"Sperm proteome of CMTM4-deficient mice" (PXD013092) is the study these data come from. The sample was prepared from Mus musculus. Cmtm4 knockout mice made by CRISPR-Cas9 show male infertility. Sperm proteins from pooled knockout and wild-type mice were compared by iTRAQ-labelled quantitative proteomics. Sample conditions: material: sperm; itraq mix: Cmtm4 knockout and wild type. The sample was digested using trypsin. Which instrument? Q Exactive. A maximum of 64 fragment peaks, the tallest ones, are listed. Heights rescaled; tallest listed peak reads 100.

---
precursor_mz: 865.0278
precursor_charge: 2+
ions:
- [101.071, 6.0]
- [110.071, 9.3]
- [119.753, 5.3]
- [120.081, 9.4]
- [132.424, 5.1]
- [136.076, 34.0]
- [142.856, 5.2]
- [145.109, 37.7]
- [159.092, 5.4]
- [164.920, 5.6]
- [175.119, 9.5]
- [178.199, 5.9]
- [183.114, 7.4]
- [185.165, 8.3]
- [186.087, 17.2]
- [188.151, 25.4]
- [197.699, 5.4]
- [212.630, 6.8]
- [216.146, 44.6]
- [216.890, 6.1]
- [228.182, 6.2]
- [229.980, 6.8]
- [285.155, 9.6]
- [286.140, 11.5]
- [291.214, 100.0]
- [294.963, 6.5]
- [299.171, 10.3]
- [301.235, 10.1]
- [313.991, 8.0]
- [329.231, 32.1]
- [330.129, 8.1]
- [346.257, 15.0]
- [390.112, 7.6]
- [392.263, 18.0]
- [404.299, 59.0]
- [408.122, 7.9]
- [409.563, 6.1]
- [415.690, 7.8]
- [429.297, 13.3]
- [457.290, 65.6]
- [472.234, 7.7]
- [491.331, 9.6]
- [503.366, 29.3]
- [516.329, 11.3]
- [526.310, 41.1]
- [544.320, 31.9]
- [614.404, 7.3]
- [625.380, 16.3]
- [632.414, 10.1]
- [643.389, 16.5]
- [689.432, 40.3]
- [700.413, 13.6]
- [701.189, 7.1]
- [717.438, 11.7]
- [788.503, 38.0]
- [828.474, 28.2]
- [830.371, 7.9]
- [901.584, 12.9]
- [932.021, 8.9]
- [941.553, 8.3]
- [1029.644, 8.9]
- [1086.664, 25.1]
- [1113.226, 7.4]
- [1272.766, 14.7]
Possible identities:
* [iTRAQ4plex]-ALQSVGQIVGEVLK[iTRAQ4plex] | firm
Error: +1.2 ppm
Share of listed intensity explained: 73%
Bond coverage: 13 of 13
Source protein: 26S proteasome regulatory subunit 10B (Psmc6, P62334)
Organism: Mus musculus
Measured neutral mass: 1728.041 Da
Order not fixed by the main ion series: none
Labelled peaks:
101.071  immonium Q
145.109  whole tag
186.087  GQ internal
188.151  a1+
216.146  b1+
285.155  VGQ internal
286.140  VGE internal
291.214  y1+
299.171  GQI internal
301.235  a2+
329.231  b2+
404.299  y2+
429.297  a3+
457.290  b3+
503.366  y3+
516.329  a4+
526.310  b4-H2O+
544.320  b4+
614.404  y4-H2O+
625.380  b5-H2O+
632.414  y4+
643.389  b5+
689.432  y5+
700.413  b6+
788.503  y6+
828.474  b7+
901.584  y7+
941.553  b8+
1029.644  y8+
1086.664  y9+
1272.766  y11+